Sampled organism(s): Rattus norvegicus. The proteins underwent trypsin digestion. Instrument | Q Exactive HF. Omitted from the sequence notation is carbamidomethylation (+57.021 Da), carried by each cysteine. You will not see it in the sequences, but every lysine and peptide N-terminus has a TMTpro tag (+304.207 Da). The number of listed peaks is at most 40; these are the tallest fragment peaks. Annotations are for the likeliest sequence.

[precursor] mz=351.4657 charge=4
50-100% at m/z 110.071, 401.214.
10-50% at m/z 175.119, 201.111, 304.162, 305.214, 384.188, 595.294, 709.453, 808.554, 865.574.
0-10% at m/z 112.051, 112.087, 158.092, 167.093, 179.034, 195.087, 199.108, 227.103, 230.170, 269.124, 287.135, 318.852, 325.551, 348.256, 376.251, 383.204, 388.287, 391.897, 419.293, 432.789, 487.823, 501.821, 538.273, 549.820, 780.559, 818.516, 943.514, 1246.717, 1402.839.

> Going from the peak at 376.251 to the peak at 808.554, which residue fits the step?
Taking the difference yields 432.303, in agreement with lysine (K) with a TMTpro tag, residue mass 432.302.

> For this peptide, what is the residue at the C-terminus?
Arginine, symbol R.

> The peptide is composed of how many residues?
The peptide has 7 residues.

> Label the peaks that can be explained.
175.119: y1; 304.162: y2; 401.214: y3; 201.111: y3++; 538.273: y4; 595.294: y5; 376.251: b1; 808.554: b2; 865.574: b3; 501.821: b4++; 158.092: y1-NH3; 287.135: y2-NH3; 383.204: y3-H2O; 384.188: y3-NH3; 348.256: a1; 780.559: a2; 1402.839: precursor; 167.093: internal GH-CO; 195.087: internal GH; 199.108: internal PE-CO; 227.103: internal PE; 110.071: immonium H; 112.087: immonium R-NH3; 305.214: tag ion

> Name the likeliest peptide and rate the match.
- AKGHPER 99%

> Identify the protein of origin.
Synaptic vesicle glycoprotein 2A (Sv2a, Q02563), residues 384 to 390.

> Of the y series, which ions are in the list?
y1, y2, y3, y4 and y5.